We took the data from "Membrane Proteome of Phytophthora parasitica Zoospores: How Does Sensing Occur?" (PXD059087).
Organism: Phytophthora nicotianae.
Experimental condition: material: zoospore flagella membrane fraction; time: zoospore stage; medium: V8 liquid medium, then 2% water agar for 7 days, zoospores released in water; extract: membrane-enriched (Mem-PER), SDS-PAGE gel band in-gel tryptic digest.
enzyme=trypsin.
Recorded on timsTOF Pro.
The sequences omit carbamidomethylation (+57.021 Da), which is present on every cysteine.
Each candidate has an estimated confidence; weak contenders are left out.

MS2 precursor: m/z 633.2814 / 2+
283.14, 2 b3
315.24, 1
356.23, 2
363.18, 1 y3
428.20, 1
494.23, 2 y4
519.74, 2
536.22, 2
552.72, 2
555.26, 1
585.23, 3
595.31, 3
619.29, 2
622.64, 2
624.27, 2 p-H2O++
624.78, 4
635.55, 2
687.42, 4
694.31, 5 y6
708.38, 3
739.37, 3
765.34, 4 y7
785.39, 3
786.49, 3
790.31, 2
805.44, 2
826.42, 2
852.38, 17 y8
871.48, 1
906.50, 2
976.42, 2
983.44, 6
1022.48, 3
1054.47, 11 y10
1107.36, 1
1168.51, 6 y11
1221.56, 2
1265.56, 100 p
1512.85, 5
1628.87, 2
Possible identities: {"PNAMSAAEMTDK": "99%"}
PTMs: none | Theoretical neutral mass: 1264.5428 Da | Error: +4.3 ppm | Bonds covered: 8 of 11 | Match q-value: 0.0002 | Precursor neutral mass: 1264.548 Da | Cleavage: one end was not made by the enzyme | Order not fixed by the main ion series: A7-E8, T10-K12